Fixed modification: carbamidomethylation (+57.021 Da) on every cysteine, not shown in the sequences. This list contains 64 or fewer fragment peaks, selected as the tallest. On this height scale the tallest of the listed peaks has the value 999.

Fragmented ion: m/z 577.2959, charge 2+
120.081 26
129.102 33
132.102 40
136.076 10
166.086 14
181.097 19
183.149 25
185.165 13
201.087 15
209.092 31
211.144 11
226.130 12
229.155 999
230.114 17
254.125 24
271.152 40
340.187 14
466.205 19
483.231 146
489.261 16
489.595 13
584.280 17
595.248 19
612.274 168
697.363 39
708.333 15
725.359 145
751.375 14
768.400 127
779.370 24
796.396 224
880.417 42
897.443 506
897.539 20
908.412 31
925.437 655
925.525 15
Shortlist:
1) RNPDELAEPL [0.99]
Mods: none
Molecular formula: C49H80N14O18
Explained intensity: 91%
Bonds covered: 7 of 9
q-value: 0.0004
Organism: Caenorhabditis elegans
Ions assigned: {"y1": 132.102, "int(AE)": 201.087, "y2-18": 211.144, "y2": 229.155, "b2-17": 254.125, "b2": 271.152, "y3-18": 340.187, "b4-17": 466.205, "b4": 483.231, "a5": 584.280, "b5-17": 595.248, "b5": 612.274, "a6": 697.363, "b6-17": 708.333, "b6": 725.359, "a7": 768.400, "b7-17": 779.370, "b7": 796.396, "a8": 897.443, "b8-17": 908.412, "b8": 925.437}

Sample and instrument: This one is from Caenorhabditis elegans. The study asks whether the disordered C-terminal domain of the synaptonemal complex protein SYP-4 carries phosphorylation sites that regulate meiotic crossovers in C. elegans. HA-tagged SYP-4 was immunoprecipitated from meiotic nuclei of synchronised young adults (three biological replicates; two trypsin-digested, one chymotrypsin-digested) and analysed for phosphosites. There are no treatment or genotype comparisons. Experimental condition: strain: syp-4::ha(ie29); gfp::cosa-1(meIs8); genotype: HA-tagged SYP-4, GFP-tagged COSA-1; material: meiotic nuclei from germline; time: young adult (48 hours after L1); medium: peptone-enriched nematode growth medium with E. coli OP50; treatment: bait: anti-HA antibody (SYP-4::HA); extract: anti-HA immunoprecipitation, in-gel digestion. Proteolysis was carried out with chymotrypsin.